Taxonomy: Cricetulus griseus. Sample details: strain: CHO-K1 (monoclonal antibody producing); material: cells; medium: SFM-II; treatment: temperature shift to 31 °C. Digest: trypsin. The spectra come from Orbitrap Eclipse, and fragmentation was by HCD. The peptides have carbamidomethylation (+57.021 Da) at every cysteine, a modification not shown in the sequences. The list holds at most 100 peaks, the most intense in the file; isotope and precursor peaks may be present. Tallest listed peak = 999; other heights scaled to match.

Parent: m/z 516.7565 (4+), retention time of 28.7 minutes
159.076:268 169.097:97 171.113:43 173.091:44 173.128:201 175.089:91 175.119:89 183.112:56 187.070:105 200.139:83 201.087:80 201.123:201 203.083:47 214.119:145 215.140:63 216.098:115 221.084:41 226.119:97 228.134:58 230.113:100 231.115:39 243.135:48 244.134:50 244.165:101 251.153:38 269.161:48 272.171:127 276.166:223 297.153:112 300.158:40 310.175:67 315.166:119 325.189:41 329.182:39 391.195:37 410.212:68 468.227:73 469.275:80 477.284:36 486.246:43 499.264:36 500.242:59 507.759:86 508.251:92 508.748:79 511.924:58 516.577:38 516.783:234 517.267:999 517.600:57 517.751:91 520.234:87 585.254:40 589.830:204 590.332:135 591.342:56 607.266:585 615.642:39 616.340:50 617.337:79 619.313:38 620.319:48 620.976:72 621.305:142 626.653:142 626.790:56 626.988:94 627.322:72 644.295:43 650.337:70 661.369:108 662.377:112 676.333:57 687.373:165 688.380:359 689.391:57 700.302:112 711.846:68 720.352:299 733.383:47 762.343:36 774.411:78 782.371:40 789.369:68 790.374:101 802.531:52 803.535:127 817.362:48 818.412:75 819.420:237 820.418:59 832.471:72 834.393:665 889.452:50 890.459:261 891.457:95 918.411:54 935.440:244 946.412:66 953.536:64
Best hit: DAGERNDQPQQDLKPQPK (90%)
Mods: none
Formula: C85H138N28O32
Interpreted peaks:
ion	m/z
a2	159.076
y10++	589.830
y16+++	626.653
y10++ iso1	590.332
a3	216.098
b2	187.070
y2	244.165
y16+++ iso1	626.988
y4	469.275
y16+++ iso2	627.322
y17+++	650.337
b14-H2O++	789.369
y8	953.536